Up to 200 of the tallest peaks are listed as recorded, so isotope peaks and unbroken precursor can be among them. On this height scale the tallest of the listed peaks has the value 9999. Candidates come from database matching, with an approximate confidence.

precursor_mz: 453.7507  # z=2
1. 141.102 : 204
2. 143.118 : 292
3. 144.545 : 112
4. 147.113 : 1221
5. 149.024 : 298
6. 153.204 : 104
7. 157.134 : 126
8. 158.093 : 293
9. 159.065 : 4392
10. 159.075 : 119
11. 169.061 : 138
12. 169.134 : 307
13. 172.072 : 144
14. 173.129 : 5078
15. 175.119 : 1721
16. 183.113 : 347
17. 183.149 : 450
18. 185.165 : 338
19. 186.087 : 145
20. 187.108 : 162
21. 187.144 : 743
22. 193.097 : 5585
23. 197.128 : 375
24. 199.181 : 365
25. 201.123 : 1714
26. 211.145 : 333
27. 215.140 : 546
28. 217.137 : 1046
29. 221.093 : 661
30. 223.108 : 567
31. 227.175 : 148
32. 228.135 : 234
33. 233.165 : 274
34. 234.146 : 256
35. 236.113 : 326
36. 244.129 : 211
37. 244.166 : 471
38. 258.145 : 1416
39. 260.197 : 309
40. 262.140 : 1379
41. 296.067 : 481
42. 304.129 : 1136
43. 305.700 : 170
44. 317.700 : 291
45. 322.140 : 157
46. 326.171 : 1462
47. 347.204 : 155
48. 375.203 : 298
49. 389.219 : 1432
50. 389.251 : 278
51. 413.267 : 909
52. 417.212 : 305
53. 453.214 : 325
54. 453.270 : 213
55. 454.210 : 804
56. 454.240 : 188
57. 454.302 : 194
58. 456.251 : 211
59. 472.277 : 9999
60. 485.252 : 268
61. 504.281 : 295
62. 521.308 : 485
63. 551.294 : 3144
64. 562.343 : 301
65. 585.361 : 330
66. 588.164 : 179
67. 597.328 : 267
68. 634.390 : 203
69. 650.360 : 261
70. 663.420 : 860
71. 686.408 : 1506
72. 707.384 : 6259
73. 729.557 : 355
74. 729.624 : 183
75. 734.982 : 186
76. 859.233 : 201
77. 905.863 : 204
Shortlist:
1. GYTIPIDK, 0.50
2. GYTIPLDK, 0.50
The I/L forms fit the peaks equally well.
Peaks accounted for (top candidate): y1+ 147.113 | a2+ 193.097 | b2+ 221.093 | y2-H2O+ 244.129 | y2+ 262.140 | b3-H2O+ 304.129 | b3+ 322.140 | int(PID) 326.171 | b4-H2O+ 417.212 | y4+ 472.277 | y5+ 585.361 | y6+ 686.408

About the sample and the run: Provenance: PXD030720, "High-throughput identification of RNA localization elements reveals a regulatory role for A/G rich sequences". Sample origin: Mus musculus. Sample details: material: RNA pull-down eluate from differentiated neuronal cell lysate; extract: desthiobiotinylated RNA affinity purification. The proteins were cleaved with trypsin. These spectra were measured on Q Exactive HF. Multiply charged fragments may be listed at their singly charged m/z, since the data were charge-deconvoluted.